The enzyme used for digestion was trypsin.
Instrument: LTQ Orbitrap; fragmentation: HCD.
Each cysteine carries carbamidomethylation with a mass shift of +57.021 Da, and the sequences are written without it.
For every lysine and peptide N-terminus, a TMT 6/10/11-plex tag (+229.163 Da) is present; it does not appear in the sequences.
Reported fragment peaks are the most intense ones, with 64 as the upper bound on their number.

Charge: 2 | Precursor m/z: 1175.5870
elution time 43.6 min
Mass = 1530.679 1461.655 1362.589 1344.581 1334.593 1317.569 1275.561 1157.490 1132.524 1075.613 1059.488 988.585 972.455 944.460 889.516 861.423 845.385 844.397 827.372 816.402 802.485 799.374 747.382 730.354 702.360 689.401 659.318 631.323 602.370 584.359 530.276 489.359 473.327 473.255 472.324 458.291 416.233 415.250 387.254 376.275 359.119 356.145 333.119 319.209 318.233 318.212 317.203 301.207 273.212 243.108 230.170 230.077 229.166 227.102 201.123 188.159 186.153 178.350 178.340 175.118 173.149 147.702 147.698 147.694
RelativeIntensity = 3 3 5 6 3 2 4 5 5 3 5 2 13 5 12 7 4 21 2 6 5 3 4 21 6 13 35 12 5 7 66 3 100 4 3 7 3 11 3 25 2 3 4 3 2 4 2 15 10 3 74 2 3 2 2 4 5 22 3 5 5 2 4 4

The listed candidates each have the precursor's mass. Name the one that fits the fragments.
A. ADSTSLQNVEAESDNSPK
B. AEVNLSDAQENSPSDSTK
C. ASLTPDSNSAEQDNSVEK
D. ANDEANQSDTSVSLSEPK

Answer: D
b and y ion matches: 4 for A, 2 for B, 3 for C and 19 for D.

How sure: 0.99
What each peak is: 201.123 (int SL), 227.102 (int EP), 230.077 (int ND), 230.170 (tag ion), 243.108 (int NQ), 273.212 (a1), 301.207 (b1), 359.119 (int NDE), 376.275 (y1), 387.254 (a2), 415.250 (b2), 473.327 (y2), 530.276 (b3), 584.359 (y3-18), 602.370 (y3), 631.323 (a4), 659.318 (b4), 689.401 (y4), 702.360 (a5), 730.354 (b5), 802.485 (y5), 816.402 (a6), 827.372 (b6-17), 844.397 (b6), 889.516 (y6), 944.460 (a7), 972.455 (b7), 988.585 (y7), 1059.488 (b8), 1075.613 (y8), 1157.490 (b9-17), 1275.561 (b10), 1334.593 (a11), 1344.581 (b11-18), 1362.589 (b11), 1461.655 (b12), 1530.679 (b13-18)